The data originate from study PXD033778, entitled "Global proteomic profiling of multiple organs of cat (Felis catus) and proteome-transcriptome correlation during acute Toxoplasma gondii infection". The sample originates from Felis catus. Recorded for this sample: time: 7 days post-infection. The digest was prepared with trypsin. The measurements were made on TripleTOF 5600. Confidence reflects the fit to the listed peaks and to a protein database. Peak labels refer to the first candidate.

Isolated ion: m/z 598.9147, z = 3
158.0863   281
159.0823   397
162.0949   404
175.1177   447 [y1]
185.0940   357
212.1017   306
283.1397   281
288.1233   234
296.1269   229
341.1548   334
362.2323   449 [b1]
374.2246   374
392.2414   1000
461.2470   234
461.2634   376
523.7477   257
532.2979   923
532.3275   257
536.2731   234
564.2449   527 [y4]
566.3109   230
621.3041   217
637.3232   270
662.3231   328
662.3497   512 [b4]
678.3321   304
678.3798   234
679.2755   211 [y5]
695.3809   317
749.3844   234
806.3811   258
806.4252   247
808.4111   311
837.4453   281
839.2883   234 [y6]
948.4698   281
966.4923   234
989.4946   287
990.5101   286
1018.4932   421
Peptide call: (itraq8)-GANDFM(ox)C(cam)DEMER
Estimated probability: 0.99
Alternatives: n/a
Mods: an iTRAQ 8-plex tag on the N-terminus, oxidation on M6 and carbamidomethylation on C7; Precursor mass error: -5.7 ppm; Cleavages seen: 6 of 11; From protein: T-complex protein 1 subunit alpha (TCP1, A0ABI7Z4U7); Position in protein: 393-404; Measured neutral mass: 1793.722 Da; Order taken from the database: A2-D4, F5-M6, E9-E11